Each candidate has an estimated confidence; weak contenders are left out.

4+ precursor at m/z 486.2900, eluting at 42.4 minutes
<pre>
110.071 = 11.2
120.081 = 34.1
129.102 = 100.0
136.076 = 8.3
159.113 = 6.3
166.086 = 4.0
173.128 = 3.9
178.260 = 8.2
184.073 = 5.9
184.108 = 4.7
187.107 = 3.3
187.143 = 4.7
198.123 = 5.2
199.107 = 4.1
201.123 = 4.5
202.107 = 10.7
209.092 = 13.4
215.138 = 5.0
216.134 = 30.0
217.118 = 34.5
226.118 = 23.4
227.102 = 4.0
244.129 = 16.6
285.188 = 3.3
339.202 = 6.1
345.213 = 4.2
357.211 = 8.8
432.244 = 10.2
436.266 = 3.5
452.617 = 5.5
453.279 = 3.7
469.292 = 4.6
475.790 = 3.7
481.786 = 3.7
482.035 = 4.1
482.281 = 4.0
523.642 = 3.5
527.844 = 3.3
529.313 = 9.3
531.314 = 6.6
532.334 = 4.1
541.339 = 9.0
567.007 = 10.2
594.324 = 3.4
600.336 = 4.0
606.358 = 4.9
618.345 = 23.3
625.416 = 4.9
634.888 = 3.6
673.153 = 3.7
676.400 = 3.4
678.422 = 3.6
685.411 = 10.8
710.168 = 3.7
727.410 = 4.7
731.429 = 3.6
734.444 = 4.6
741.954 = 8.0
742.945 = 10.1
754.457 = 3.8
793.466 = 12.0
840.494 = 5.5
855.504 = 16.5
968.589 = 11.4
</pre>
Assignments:
  217.118 y2
  345.213 y3
  432.244 y4
  531.314 y5
  618.345 y6
  731.429 y7
  678.422 y12++
  452.617 y12+++
  742.945 y13++
  793.466 y14++
  529.313 y14+++
  567.007 y15+++
  244.129 b2
  357.211 b3
  606.358 b10++
  199.107 y2-H2O
  600.336 y6-H2O
  226.118 b2-H2O
  227.102 b2-NH3
  339.202 b3-H2O
  216.134 a2
  481.786 parent-H2O++++
  482.035 parent-NH3++++
  159.113 internal-SV-CO
  173.128 internal-LS-CO
  187.107 internal-SV
  187.143 internal-IT-CO
  201.123 internal-LS
  215.138 internal-IT
Best candidate: DKITELRVQKLSVSKPT, 0.99
Modifications: none
Formula: C85H152N24O27
Monoisotopic mass: 1941.1259 Da
Precursor error: +2.6 ppm
Intensity explained: 45%
Backbone bonds with an ion: 10 of 16
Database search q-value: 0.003
Measured neutral mass: 1941.131 Da

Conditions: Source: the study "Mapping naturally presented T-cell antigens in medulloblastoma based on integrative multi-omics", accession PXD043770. Biological source: Homo sapiens. Sample conditions: material: brain tumor tissue; clinical group: medulloblastoma; extract: HLA class II immunoprecipitation (Tü39 and L243). The experiment did not involve protease digestion of the sample. Data were collected with HCD fragmentation on Orbitrap Fusion Lumos.